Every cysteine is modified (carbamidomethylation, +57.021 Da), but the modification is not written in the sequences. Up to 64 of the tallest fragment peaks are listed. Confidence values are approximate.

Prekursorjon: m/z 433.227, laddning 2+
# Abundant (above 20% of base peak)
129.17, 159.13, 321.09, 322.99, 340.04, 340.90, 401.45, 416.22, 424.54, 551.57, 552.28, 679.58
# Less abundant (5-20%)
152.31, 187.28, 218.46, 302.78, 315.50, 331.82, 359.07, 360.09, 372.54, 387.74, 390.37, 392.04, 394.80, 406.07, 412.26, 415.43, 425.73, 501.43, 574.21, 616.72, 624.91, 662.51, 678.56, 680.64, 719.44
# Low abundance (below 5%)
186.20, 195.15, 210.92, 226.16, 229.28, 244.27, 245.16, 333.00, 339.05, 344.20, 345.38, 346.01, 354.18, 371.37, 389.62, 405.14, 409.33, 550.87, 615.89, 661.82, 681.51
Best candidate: SVKDAM[Oxidation]AK
Probability correct: 0.99
Modifications: oxidation on M6 | Molecular formula: C35H64N10O13S | Theoretical neutral mass: 864.4375 Da | Order not shown by the fragments: S1-V2, D4-A5
Fragment ions: 159.13 -> a2, 187.28 -> b2, 218.46 -> y2, 315.50 -> b3, 424.54 -> p-H2O 2+, 501.43 -> b5, 551.57 -> y5, 662.51 -> y6-NH3, 679.58 -> y6, 680.64 -> y6 M+1, 719.44 -> b7

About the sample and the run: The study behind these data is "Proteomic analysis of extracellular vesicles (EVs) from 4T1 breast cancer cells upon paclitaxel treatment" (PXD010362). Material from Mus musculus was analysed. Experimental condition: strain: 4T1; material: extracellular vesicles; treatment: vehicle (cremophor); time: 72 h; medium: EV-depleted medium with 5% FBS. Measured on LTQ Orbitrap Elite. Fragment tolerance: 0.5 m/z.